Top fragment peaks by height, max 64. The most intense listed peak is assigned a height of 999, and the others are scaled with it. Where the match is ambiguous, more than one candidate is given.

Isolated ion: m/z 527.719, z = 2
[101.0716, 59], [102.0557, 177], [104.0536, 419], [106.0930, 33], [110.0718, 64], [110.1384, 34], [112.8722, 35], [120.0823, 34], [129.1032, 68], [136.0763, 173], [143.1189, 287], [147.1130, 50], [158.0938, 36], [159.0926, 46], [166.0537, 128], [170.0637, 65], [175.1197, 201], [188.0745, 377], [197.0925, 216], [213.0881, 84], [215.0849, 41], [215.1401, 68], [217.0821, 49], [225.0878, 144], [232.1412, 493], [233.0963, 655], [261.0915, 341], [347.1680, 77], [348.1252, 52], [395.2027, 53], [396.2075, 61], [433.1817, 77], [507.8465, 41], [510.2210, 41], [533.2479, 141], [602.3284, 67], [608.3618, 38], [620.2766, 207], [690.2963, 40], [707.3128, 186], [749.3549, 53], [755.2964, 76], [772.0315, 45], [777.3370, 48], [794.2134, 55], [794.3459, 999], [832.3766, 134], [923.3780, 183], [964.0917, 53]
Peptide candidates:
1. MESSSWDGR: 99%
Modifications: none
Formula: C42H63N13O17S
Calculated monoisotopic mass: 1053.4186 Da
Backbone bonds with an ion: 7 of 8
Protein match: Hydroxymethylglutaryl-CoA synthase, mitochondrial (HMGCS2, P54868)
Location: 180-188
Peak assignments: {"E immonium": 102.06, "M immonium": 104.05, "y1-NH3": 158.09, "W immonium": 159.09, "y1": 175.12, "internal ES": 217.08, "y2": 232.14, "a2": 233.10, "b2": 261.09, "y3": 347.17, "b3": 348.13, "y4": 533.25, "y5": 620.28, "y6": 707.31, "y7": 794.35}

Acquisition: The sample was prepared from Homo sapiens. Sample details: method: Q Exactive, LC-MS/MS. MS/MS fragmentation: HCD.